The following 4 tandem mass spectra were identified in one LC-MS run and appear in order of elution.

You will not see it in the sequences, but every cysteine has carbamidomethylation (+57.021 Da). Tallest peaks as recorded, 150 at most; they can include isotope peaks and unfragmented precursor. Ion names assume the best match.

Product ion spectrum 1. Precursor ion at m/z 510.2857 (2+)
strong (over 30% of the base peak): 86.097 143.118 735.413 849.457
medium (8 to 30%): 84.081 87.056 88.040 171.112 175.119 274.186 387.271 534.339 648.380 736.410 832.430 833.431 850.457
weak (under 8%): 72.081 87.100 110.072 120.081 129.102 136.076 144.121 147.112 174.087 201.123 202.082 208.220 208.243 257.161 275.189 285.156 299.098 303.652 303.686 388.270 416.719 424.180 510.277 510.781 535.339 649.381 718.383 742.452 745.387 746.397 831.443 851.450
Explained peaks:
| m/z | ion |
|---|---|
| 72.08 | immonium V |
| 86.10 | immonium L/I |
| 87.06 | immonium N |
| 87.10 | immonium L/I isotope |
| 120.08 | immonium F |
| 143.12 | a2 |
| 144.12 | a2 isotope |
| 171.11 | b2 |
| 174.09 | internal NS-CO |
| 175.12 | y1 |
| 202.08 | internal NS |
| 257.16 | a3 |
| 274.19 | y2 |
| 275.19 | y2 isotope |
| 285.16 | b3 |
| 387.27 | y3 |
| 388.27 | y3 isotope |
| 416.72 | y7-NH3^2+ |
| 534.34 | y4 |
| 535.34 | y4 isotope |
| 648.38 | y5 |
| 649.38 | y5 isotope |
| 718.38 | y6-NH3 |
| 735.41 | y6 |
| 831.44 | y7-H2O |
| 832.43 | y7-NH3 |
| 833.43 | y7-NH3 isotope |
| 849.46 | y7 |
| 850.46 | y7 isotope |
Putative IDs: {"GLNSNFIVR": "99%"}
Elemental formula: C45H74N14O13; Matched intensity: 84%; Residues the ladder does not order: G1-L2

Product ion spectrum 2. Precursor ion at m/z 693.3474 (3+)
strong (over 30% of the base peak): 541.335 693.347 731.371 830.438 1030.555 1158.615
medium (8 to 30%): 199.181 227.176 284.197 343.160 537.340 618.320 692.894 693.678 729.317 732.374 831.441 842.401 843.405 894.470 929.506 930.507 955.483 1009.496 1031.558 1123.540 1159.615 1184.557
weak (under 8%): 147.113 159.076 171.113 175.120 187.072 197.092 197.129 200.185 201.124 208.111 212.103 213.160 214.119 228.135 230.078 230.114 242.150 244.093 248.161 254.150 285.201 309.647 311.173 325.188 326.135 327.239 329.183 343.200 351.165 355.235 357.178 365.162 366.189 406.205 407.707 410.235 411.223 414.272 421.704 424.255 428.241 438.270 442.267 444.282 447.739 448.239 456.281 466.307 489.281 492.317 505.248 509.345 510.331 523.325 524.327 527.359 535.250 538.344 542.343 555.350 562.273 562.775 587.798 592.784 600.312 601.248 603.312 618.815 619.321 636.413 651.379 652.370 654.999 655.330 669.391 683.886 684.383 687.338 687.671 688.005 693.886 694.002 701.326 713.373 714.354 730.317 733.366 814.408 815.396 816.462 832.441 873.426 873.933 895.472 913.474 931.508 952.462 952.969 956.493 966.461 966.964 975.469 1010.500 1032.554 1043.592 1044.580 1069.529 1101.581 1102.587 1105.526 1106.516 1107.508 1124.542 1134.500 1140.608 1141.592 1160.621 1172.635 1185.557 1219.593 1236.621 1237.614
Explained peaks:
| m/z | ion |
|---|---|
| 147.11 | y1 |
| 159.08 | a2 |
| 187.07 | b2 |
| 343.16 | internal LND |
| 365.16 | b6^2+ |
| 421.70 | b7^2+ |
| 447.74 | y7^2+ |
| 448.24 | y7^2+ isotope |
| 489.28 | y4 |
| 505.25 | y8^2+ |
| 562.27 | y9^2+ |
| 562.78 | y9^2+ isotope |
| 592.78 | b10^2+ |
| 600.31 | y5-H2O |
| 618.32 | y5 |
| 619.32 | y5 isotope |
| 655.00 | y16^3+ |
| 655.33 | y16^3+ isotope |
| 687.34 | p-H2O^3+ |
| 687.67 | p-NH3^3+ |
| 688.01 | p-NH3^3+ isotope |
| 693.35 | p^3+ |
| 693.68 | p^3+ isotope |
| 701.33 | a6 |
| 729.32 | b6 |
| 730.32 | b6 isotope |
| 814.41 | a7 |
| 842.40 | b7 |
| 843.41 | b7 isotope |
| 873.43 | b14^2+ |
| 873.93 | b14^2+ isotope |
| 894.47 | y7 |
| 895.47 | y7 isotope |
| 955.48 | b8 |
| 956.49 | b8 isotope |
| 966.46 | b16^2+ |
| 966.96 | b16^2+ isotope |
| 1009.50 | y8 |
| 1010.50 | y8 isotope |
| 1069.53 | b9 |
| 1105.53 | y9-H2O |
| 1106.52 | y9-NH3 |
| 1123.54 | y9 |
| 1124.54 | y9 isotope |
| 1184.56 | b10 |
| 1185.56 | b10 isotope |
| 1219.59 | y10-NH3 |
| 1236.62 | y10 |
| 1237.61 | y10 isotope |
Putative IDs: {"DAEREQILNDYLERGEK": "99%"}
Elemental formula: C87H140N26O33; Matched intensity: 33%; Residues the ladder does not order: E3-Q6, Y11-L12, G15-E16
Further peaks fit a co-eluting peptide: LLGATVVPVESGSR, charge 2, m/z 692.90; its peaks: y1 175.12, b2 227.18, b3 284.20, b4 355.24, y4 406.21, b5 456.28, y5 535.25, b6 555.35, y7 731.37, y8 830.44, y9 929.51, y10 1030.56, y12 1158.62

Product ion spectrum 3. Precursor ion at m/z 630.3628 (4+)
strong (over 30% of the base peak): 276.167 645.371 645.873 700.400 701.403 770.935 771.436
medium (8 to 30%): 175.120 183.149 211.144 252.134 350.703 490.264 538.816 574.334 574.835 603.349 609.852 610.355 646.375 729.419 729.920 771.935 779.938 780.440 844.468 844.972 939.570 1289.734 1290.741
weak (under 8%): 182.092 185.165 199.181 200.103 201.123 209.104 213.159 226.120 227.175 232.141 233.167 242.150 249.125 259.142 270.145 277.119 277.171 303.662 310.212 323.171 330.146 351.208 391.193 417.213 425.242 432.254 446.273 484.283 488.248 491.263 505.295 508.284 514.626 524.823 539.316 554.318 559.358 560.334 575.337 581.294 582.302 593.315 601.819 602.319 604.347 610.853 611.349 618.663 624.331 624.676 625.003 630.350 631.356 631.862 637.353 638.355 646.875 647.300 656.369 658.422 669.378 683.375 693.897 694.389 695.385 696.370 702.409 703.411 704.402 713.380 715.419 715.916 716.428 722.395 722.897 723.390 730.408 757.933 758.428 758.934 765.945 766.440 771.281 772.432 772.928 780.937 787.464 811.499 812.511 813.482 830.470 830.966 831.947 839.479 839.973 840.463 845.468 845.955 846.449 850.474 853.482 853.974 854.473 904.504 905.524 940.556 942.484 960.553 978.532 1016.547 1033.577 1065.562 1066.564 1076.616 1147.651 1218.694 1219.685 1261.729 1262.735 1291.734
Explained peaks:
| m/z | ion |
|---|---|
| 175.12 | y1 |
| 183.15 | internal LP-CO |
| 185.17 | a2 |
| 199.18 | internal LL-CO |
| 209.10 | internal HA |
| 211.14 | internal LP |
| 213.16 | b2 |
| 227.18 | internal LL |
| 242.15 | internal LQ |
| 249.13 | internal TF |
| 252.13 | internal PAT-H2O |
| 259.14 | y2-NH3 |
| 270.15 | internal PAT |
| 276.17 | y2 |
| 277.17 | y2 isotope |
| 310.21 | internal PLV |
| 350.70 | y6^2+ |
| 351.21 | y6^2+ isotope |
| 391.19 | y3 |
| 417.21 | internal PATF |
| 425.24 | internal PLVD |
| 484.28 | b4 |
| 490.26 | y4 |
| 491.26 | y4 isotope |
| 538.82 | b9^2+ |
| 539.32 | b9^2+ isotope |
| 574.33 | b10^2+ |
| 574.84 | b10^2+ isotope |
| 575.34 | b10^2+ 2nd isotope |
| 603.35 | y5 |
| 604.35 | y5 isotope |
| 609.85 | b11^2+ |
| 610.36 | b11^2+ isotope |
| 610.85 | b11^2+ 2nd isotope |
| 611.35 | b11^2+ 3rd isotope |
| 645.37 | b12^2+ |
| 645.87 | b12^2+ isotope |
| 646.38 | b12^2+ 2nd isotope |
| 646.88 | b12^2+ 3rd isotope |
| 683.38 | y6-NH3 |
| 693.90 | b13^2+ |
| 700.40 | y6 |
| 701.40 | y6 isotope |
| 702.41 | y6 2nd isotope |
| 703.41 | y6 3rd isotope |
| 713.38 | y14-NH3^2+ |
| 729.42 | b14^2+ |
| 729.92 | b14^2+ isotope |
| 770.94 | b15-H2O^2+ |
| 771.44 | b15-H2O^2+ isotope |
| 771.94 | b15-H2O^2+ 2nd isotope |
| 772.43 | b15-H2O^2+ 3rd isotope |
| 779.94 | b15^2+ |
| 780.44 | b15^2+ isotope |
| 780.94 | b15^2+ 2nd isotope |
| 811.50 | b7 |
| 813.48 | y7 |
| 844.47 | b16-H2O^2+ |
| 844.97 | b16-H2O^2+ isotope |
| 845.47 | b16-H2O^2+ 2nd isotope |
| 845.96 | y16-NH3^2+ |
| 846.45 | y16-NH3^2+ isotope |
| 853.48 | b16^2+ |
| 939.57 | b8 |
| 960.55 | y8 |
| 1076.62 | b9 |
| 1147.65 | b10 |
| 1218.69 | b11 |
| 1289.73 | b12 |
| 1290.74 | b12 isotope |
| 1291.73 | b12 2nd isotope |
Putative IDs: {"LVRDTLLQHAAAPATFLPLVDTR": "99%"}
Elemental formula: C114H188N32O32; Matched intensity: 81%; Residues the ladder does not order: L1-V2, R3-D4, T5-L7

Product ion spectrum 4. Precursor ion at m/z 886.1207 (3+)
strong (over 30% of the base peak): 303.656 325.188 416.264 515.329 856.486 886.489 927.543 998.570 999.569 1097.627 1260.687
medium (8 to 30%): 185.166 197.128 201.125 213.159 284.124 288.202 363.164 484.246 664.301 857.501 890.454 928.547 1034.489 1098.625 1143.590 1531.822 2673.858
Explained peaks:
| m/z | ion |
|---|---|
| 185.17 | internal IV-CO |
| 213.16 | internal IV |
| 284.12 | b3-H2O |
| 288.20 | y2 |
| 363.16 | internal TNF |
| 416.26 | y3 |
| 515.33 | y4 |
| 664.30 | b6 |
| 856.49 | y7 |
| 927.54 | y8 |
| 928.55 | y8 isotope |
| 998.57 | y9 |
| 999.57 | y9 isotope |
| 1097.63 | y10 |
| 1098.63 | y10 isotope |
| 1260.69 | y11 |
| 1531.82 | y14 |
Putative IDs: {"DSVTNFFSNIGDVYVAANNIVQLR": "90%"}
Elemental formula: C118H182N32O38; Matched intensity: 71%; Residues the ladder does not order: D1-F6, F7-I10, G11-V13, N18-I20, L23-R24

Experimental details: Species: Burkholderia sp. H5.7(2011). Sample details: strain: SRS-46; genome: SAMN08567954; material: cells; treatment: untreated (no uranium); dose: 0 µM uranium; time: 1 day; medium: 4 M medium with 0.04% yeast extract. Digestion: trypsin. Which instrument? Q Exactive.